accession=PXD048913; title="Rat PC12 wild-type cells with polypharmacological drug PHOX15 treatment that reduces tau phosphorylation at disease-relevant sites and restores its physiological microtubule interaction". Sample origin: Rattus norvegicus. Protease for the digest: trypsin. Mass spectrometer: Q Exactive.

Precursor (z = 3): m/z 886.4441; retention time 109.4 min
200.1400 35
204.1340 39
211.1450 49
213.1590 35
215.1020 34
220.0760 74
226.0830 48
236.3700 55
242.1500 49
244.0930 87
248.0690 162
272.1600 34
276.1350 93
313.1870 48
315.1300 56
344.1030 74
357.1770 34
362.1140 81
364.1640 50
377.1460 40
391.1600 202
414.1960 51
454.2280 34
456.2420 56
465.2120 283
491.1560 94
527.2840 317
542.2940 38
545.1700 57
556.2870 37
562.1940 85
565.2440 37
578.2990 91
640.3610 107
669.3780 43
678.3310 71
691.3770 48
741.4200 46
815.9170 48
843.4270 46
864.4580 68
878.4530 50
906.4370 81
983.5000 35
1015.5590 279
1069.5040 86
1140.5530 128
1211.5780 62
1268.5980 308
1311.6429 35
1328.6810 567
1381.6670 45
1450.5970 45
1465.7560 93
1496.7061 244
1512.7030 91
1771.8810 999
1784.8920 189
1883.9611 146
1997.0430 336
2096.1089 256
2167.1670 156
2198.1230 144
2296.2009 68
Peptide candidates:
- C(cam)SNEAVLVATFHPTDPNLLITC(cam)GK, 99%
Mass error: +4.3 ppm
Cleavages seen: 15 of 23
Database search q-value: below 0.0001
Source protein: Echinoderm microtubule-associated protein-like 2 (Eml2, Q6P6T4)
Taxon: Rattus norvegicus
Peaks accounted for:
y2 204.1340
int VL 213.1590
a2 220.0760
int NE-H2O 226.0830
int NE 244.0930
b2 248.0690
int VAT 272.1600
int NEA 315.1300
b3-H2O 344.1030
b3 362.1140
y3 364.1640
int NEAV 414.1960
y4 465.2120
b4 491.1560
b5-NH3 545.1700
b5 562.1940
y5 578.2990
y6 691.3770
y9 1015.5590
y12-NH3 1311.6429
y12 1328.6810
y13 1465.7560
y16 1784.8920
y17 1883.9611
y18 1997.0430
y19 2096.1089
y20 2167.1670
y21 2296.2009
Probably co-isolated: FQDLGAAYEVLSDSEK/2 at m/z 886.42, with b2 276.1350, b3 391.1600, y5 565.2440, y6 678.3310, y8 906.4370, y9 1069.5040, y11 1211.5780, y12 1268.5980, y14 1496.7061